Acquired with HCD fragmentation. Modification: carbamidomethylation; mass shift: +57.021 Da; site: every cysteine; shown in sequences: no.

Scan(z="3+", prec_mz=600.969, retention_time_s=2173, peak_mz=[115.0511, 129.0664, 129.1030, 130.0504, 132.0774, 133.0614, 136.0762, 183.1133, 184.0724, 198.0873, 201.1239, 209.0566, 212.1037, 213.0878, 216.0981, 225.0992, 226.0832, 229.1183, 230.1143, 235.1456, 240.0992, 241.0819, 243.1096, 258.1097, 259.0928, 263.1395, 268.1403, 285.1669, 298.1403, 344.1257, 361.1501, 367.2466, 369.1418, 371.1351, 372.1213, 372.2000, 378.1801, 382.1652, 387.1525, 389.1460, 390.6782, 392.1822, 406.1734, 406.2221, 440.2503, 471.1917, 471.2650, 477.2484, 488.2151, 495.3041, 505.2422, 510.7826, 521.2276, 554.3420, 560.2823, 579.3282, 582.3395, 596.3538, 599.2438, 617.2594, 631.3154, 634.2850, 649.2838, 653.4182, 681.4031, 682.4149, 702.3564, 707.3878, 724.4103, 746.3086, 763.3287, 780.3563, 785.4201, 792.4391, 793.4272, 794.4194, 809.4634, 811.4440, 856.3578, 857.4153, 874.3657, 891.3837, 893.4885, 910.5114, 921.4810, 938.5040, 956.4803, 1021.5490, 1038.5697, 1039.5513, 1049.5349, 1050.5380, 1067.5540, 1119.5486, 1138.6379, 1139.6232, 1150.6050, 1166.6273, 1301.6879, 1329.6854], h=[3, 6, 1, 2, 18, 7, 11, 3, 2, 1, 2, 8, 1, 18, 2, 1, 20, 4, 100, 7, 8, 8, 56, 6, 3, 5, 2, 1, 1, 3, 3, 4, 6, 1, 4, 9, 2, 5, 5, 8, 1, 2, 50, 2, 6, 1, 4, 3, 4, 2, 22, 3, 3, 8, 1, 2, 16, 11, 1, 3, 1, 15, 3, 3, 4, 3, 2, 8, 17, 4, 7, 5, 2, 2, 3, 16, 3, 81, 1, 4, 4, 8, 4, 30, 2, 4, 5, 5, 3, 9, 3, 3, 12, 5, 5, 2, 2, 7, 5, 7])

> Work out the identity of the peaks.
133.0614: y1; 230.1143: y2; 440.2503: y4; 596.3538: y5; 724.4103: y6; 811.4440: y7; 406.2221: y7^2+; 910.5114: y8; 1038.5697: y9; 243.1096: b2; 406.1734: b3; 505.2422: b4; 634.2850: b5; 763.3287: b6; 891.3837: b7; 115.0511: y1-18; 212.1037: y2-18; 213.0878: y2-17; 579.3282: y5-17; 707.3878: y6-17; 793.4272: y7-18; 794.4194: y7-17; 893.4885: y8-17; 1021.5490: y9-17; 510.7826: y9-18^2+; 225.0992: b2-18; 226.0832: b2-17; 389.1460: b3-17; 488.2151: b4-17; 617.2594: b5-17; 746.3086: b6-17; 874.3657: b7-17; 378.1801: a3; 477.2484: a4; 198.0873: int(SQ-18); 201.1239: int(VE-28); 216.0981: int(SQ); 229.1183: int(VE); 235.1456: int(YV-28); 240.0992: int(EQ-18); 241.0819: int(EE-18); 258.1097: int(EQ); 259.0928: int(EE); 263.1395: int(YV); 285.1669: int(QR); 367.2466: int(RPL); 369.1418: int(EEQ-18); 372.2000: int(SQR); 387.1525: int(EEQ); 392.1822: int(YVE); 495.3041: int(QRPL); 521.2276: int(YVEE); 136.0762: imm Y

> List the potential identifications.
1) NQYVEEQVSQRPLPN - 0.99

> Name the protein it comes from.
Transcription factor Dp family member 3 (TFDP3, Q5H9I0), residues 235 to 249.

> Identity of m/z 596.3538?
m/z 596.3538 is identified as y5, representing the last 5 residues (RPLPN), charge 1+.

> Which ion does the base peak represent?
m/z 230.1143, ion y2, the last 2 residues (PN), charge 1+.

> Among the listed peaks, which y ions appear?
y1, y2, y4, y5, y6, y7, y8 and y9.